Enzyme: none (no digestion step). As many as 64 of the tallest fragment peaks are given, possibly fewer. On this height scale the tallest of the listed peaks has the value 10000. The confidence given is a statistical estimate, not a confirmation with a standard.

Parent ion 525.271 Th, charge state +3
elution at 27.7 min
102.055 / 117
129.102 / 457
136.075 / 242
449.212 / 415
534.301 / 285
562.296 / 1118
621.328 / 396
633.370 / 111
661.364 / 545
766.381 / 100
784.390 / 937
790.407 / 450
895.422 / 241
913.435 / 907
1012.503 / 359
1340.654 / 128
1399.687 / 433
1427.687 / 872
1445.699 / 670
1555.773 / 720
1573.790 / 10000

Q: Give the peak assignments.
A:
534.301 y5
621.328 y6 +S
784.390 y7 +Y
913.435 y8 +E
1012.503 y9 +V
449.212 b3 +REY
562.296 b4 +I
661.364 b5 +V
790.407 b6 +E
1340.654 b11
1427.687 b12 +S
129.102 y1-18
766.381 y7-18
895.422 y8-18
1399.687 y12-18
633.370 a5
1573.790 precursor
102.055 E immonium
136.075 Y immonium

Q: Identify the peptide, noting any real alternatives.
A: REYIVEYSRSGSK (prob. 0.99)

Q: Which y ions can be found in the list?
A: y5, y6, y7, y8 and y9.

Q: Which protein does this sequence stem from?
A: Sortilin-related receptor (SORL1, A0AAA9TD06), residues 1710 to 1722.

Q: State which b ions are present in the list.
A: b3, b4, b5, b6, b11 and b12.

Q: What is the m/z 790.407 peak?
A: The annotation at m/z 790.407 is b6, which stands for the first 6 residues (REYIVE), charge 1+.